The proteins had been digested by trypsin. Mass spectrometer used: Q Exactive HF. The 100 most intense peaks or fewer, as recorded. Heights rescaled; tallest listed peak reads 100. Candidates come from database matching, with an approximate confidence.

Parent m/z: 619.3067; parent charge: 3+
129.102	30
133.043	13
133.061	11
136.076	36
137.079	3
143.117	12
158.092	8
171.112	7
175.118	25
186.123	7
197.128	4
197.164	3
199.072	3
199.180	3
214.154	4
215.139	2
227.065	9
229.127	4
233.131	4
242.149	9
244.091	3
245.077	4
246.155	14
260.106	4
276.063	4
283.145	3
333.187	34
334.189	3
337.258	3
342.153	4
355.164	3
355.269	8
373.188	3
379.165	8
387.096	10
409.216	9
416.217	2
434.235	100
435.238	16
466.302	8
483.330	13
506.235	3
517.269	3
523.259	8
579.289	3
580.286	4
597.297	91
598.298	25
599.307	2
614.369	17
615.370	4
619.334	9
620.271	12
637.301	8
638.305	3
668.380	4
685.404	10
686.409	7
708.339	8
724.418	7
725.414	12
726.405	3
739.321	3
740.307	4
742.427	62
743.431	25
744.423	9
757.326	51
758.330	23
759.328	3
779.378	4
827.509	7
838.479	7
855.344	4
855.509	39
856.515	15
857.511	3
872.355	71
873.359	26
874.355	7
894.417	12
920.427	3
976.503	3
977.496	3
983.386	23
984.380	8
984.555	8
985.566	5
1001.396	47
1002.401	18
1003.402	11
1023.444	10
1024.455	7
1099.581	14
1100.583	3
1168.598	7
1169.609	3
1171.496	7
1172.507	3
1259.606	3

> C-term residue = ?
Residue: arginine (R).

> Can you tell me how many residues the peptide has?
Peptide length = 16 residues.

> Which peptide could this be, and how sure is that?
KLLQMAGIEDC(+57.02)YTSAR - secure, 99%

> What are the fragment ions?
- imm C(cam), 133.043
- imm Y, 136.076
- imm Y isotope, 137.079
- internal-GI-CO, 143.117
- y1-NH3, 158.092
- internal-GI, 171.112
- y1, 175.118
- internal-LQ-CO, 214.154
- internal-ED-H2O, 227.065
- y2-NH3, 229.127
- internal-LQ, 242.149
- internal-ED, 245.077
- y2, 246.155
- internal-QM, 260.106
- internal-DC(+57.02), 276.063
- y3, 333.187
- y3 isotope, 334.189
- b3-H2O, 337.258
- b3, 355.269
- internal-LQM, 373.188
- y6++, 379.165
- y4, 434.235
- y4 isotope, 435.238
- b4-NH3, 466.302
- b4, 483.330
- y5-H2O, 579.289
- y5, 597.297
- y5 isotope, 598.298
- y5 2nd isotope, 599.307
- b5, 614.369
- b5 isotope, 615.370
- b6-NH3, 668.380
- b6, 685.404
- b6 isotope, 686.409
- b7-H2O, 724.418
- y6-H2O, 739.321
- y6-NH3, 740.307
- b7, 742.427
- b7 isotope, 743.431
- y6, 757.326
- y6 isotope, 758.330
- y6 2nd isotope, 759.328
- a8, 827.509
- b8-NH3, 838.479
- b8, 855.509
- b8 isotope, 856.515
- b8 2nd isotope, 857.511
- y7, 872.355
- y7 isotope, 873.359
- y7 2nd isotope, 874.355
- y8-H2O, 983.386
- b9, 984.555
- b9 isotope, 985.566
- y8, 1001.396
- y8 isotope, 1002.401
- y8 2nd isotope, 1003.402
- b10, 1099.581
- b10 isotope, 1100.583
- y10, 1171.496
- y10 isotope, 1172.507
- b11, 1259.606

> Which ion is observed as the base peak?
It is y4 at m/z 434.235: the last 4 residues (TSAR), charge 1+.

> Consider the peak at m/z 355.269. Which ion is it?
What appears at m/z 355.269 is b3, namely the first 3 residues (KLL), charge 1+.

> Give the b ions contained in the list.
b3, b4, b5, b6, b7, b8, b9, b10 and b11.